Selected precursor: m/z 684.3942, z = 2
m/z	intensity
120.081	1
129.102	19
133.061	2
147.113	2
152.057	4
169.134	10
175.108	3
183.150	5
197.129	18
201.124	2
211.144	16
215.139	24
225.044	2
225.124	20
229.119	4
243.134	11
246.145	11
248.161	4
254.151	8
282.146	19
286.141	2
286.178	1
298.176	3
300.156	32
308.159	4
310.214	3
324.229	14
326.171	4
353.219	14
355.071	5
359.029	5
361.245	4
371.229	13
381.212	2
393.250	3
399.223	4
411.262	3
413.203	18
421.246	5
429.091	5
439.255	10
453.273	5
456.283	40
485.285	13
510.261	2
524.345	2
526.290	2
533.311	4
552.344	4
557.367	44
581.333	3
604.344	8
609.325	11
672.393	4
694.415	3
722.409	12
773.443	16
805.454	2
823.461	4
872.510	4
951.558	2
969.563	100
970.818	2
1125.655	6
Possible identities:
1. EIGVPVTDPVITK (firm, 99%)
Formula: C62H106N14O20 | Theoretical neutral mass: 1366.7708 Da | Backbone bonds with an ion: 10 of 12 | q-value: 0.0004 | Observed mass: 1366.774 Da | Peptide ends: one end was not made by the enzyme | Residues the ladder does not order: E1-I2, P9-V10
Peaks accounted for:
- y(1)-H2O, 129.102
- y(1), 147.113
- internal VP-CO, 169.134
- internal VP, 197.129
- internal VT, 201.124
- a(2), 215.139
- b(2)-H2O, 225.124
- b(2), 243.134
- y(2), 248.161
- internal GVP, 254.151
- b(3)-H2O, 282.146
- internal PVT, 298.176
- b(3), 300.156
- internal PVI, 310.214
- internal GVPV, 353.219
- y(3), 361.245
- a(4), 371.229
- b(4)-H2O, 381.212
- b(4), 399.223
- internal PVIT, 411.262
- internal PVTD, 413.203
- y(9)^2+, 485.285
- y(5), 557.367
- internal PVTDPV, 609.325
- y(6), 672.393
- y(7), 773.443
- y(8), 872.510
- y(9)-H2O, 951.558
- y(9), 969.563
- y(11), 1125.655

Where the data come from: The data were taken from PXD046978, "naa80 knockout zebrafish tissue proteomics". organism=Danio rerio. The sample: material: gut; genotype: wild type. Protein digestion was performed with trypsin. Spectra from Orbitrap Exploris 480, fragmentation method HCD.